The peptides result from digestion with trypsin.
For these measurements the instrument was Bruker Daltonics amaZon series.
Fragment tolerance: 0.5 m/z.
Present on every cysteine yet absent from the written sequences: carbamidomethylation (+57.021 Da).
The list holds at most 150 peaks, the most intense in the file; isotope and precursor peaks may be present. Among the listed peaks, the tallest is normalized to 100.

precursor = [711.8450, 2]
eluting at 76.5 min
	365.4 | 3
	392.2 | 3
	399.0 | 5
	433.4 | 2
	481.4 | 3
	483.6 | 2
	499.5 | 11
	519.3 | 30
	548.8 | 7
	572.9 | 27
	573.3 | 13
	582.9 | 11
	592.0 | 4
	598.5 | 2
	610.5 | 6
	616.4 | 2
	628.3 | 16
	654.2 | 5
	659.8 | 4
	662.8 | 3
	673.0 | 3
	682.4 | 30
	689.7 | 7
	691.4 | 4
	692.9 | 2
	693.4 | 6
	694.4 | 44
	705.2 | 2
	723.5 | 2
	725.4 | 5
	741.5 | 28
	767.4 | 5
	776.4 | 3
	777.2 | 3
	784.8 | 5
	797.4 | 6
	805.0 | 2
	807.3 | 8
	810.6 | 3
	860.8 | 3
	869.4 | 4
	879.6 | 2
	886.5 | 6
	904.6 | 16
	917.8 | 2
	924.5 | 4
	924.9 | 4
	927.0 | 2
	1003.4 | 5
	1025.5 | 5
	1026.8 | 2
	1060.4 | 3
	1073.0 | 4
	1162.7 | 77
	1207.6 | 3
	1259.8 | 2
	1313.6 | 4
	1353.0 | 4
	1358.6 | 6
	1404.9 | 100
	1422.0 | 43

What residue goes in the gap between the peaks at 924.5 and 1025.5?
Between the peaks lies a gap of 101.0, matching threonine (T), for which the residue mass is 101.0.

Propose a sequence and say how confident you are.
MEHTEIYPGFAK
Estimated probability: 99%
Not ruled out: -

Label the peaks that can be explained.
365.4: y3
481.4: b4-H2O
499.5: b4
519.3: y5
572.9: y10-H2O++
610.5: b5-H2O
628.3: b5
682.4: y6
723.5: b6-H2O
741.5: b6
886.5: b7-H2O
904.6: b7
924.5: y8
1025.5: y9
1162.7: y10

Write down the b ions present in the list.
b4, b5, b6 and b7.